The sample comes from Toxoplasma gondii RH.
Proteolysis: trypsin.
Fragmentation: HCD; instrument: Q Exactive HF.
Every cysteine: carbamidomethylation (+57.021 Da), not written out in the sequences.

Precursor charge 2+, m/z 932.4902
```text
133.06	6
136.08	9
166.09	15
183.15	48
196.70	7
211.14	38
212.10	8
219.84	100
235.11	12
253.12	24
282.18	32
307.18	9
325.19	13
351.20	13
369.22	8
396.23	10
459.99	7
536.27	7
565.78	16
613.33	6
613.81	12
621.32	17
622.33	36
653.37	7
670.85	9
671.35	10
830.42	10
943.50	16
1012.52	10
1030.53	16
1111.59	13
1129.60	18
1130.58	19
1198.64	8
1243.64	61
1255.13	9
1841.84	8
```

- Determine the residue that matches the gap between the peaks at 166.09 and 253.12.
  The observed gap, 87.03, agrees with the residue mass of serine (S), 87.03.

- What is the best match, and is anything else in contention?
  LPTIHSFFSVNPLASSF (99%)

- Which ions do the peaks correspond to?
  - 166.09: y1
- 183.15: a2
- 211.14: b2
- 212.10: NP internal
- 235.11: y2-H2O
- 253.12: y2
- 282.18: PLA internal
- 325.19: NPL internal
- 369.22: PLAS internal
- 613.33: b11-H2O(2+)
- 613.81: b11-NH3(2+)
- 621.32: y6
- 622.33: b11(2+)
- 670.85: b12(2+)
- 671.35: b12(2+) 13C
- 943.50: b8
- 1012.52: b9-H2O
- 1030.53: b9
- 1111.59: b10-H2O
- 1129.60: b10
- 1243.64: b11

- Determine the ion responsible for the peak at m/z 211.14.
  Ion: b2. m/z: 211.14. Corresponds to the first 2 residues (LP), charge 1+.

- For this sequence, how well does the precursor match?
  m/z (calc) = 932.4856; error = +4.9 ppm.